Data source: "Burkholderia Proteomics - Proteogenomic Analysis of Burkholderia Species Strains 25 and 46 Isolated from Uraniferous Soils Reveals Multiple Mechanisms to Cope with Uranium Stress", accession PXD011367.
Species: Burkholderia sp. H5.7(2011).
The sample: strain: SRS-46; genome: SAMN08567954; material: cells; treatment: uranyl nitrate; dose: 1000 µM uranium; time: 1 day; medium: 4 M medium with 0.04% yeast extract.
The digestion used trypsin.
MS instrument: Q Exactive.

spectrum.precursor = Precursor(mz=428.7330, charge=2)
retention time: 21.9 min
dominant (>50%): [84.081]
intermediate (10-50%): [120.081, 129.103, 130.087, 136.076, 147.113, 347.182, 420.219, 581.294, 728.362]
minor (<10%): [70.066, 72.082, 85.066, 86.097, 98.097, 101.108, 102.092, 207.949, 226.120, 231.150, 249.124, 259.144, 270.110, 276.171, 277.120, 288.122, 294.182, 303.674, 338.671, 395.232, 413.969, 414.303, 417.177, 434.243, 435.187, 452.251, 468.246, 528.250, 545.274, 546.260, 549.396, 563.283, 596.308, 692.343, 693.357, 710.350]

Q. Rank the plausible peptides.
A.
1. KFEGTFK (confidence 99%)

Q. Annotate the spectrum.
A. immonium K-NH3 84.08; y1-H2O 129.10; y6 728.36; y1 147.11; prec-NH3++ 420.22; immonium F 120.08; y5 581.29; y1-NH3 130.09; y2 294.18; y4 452.25; b5 563.28; a1 101.11; b6 710.35; b2 276.17; int. FEGT 435.19; b2-NH3 259.14; b5-H2O 545.27; y3 395.23; y4-H2O 434.24; b6-H2O 692.34; b5-NH3 546.26

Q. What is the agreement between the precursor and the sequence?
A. Expected m/z 428.7318; deviation +2.8 ppm.

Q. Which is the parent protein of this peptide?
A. Small ribosomal subunit protein uS4 (rpsD, A0A095ES79, Burkholderia cepacia), residues 178 to 184; number of other genes with the same peptide: 1.